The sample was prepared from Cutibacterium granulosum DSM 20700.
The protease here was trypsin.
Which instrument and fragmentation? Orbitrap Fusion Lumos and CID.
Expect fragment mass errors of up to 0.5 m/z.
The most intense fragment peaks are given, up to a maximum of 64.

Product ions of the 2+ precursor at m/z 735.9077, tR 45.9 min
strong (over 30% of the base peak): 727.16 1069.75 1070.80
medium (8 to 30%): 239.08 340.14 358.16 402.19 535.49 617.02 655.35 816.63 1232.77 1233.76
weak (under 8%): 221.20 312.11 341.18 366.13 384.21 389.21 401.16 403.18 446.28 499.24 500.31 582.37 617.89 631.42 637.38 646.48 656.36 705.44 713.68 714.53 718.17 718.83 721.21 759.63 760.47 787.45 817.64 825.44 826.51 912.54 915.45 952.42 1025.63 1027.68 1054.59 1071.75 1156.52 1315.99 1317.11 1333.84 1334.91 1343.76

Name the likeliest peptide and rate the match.
HTYPGVGISLGLTR
P(correct): 0.99

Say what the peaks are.
221.20: b2-H2O
239.08: b2
384.21: b3-H2O
389.21: y3
402.19: b3
403.18: b3 isotope
535.49: y11 2+
617.02: y12 2+
637.38: b6-H2O
646.48: y6
655.35: b6
656.36: b6 isotope
727.16: prec-H2O 2+
759.63: y7
816.63: y8
817.64: y8 isotope
825.44: b8
826.51: b8 isotope
912.54: b9
1025.63: b10
1069.75: y11
1070.80: y11 isotope
1232.77: y12
1233.76: y12 isotope
1333.84: y13
1334.91: y13 isotope

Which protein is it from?
Histidine--tRNA ligase (hisS, U1GIY1), residues 322 to 335; it is shared, with other genes numbering 1.

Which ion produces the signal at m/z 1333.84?
The ion observed at m/z 1333.84 is y13. It represents the last 13 residues (TYPGVGISLGLTR), charge 1+.